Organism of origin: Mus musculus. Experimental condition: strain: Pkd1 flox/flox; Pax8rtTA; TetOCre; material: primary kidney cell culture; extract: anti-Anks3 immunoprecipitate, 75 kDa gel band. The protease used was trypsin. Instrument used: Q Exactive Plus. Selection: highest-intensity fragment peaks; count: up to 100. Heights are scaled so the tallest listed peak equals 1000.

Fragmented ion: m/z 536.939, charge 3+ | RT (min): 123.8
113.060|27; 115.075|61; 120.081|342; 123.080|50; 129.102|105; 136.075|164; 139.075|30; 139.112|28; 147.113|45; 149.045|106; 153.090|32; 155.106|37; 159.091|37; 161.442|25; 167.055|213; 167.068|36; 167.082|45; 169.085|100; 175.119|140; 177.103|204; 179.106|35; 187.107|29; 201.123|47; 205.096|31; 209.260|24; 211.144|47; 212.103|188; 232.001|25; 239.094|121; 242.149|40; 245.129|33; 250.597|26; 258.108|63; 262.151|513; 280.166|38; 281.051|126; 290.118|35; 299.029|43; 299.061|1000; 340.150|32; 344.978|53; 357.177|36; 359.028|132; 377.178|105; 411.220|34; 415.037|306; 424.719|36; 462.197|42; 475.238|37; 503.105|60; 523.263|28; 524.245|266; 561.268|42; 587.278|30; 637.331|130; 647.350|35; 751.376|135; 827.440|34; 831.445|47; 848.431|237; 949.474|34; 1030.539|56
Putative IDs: {"GFQEVVTPNIFN[Deamidated]SR": 0.99}
Molecular formula: C72H109N19O23
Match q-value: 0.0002
Protein match: Threonine--tRNA ligase 1, cytoplasmic (Tars1, Q9D0R2)
Protein positions: 367-380
Protein's organism: Mus musculus
Neutral mass: 1607.795 Da
Order not shown by the fragments: G1-F2, Q3-E4
Fragment matches: 120.081 immonium F; 175.119 y1; 177.103 a2; 205.096 b2; 245.129 y2-NH3; 262.151 y2; 357.177 internal QEV; 377.178 y3; 424.719 y7^2; 462.197 b4; 475.238 y8^2; 524.245 y4; 561.268 b5; 637.331 y5; 751.376 y6; 848.431 y7; 949.474 y8; 1030.539 y9-H2O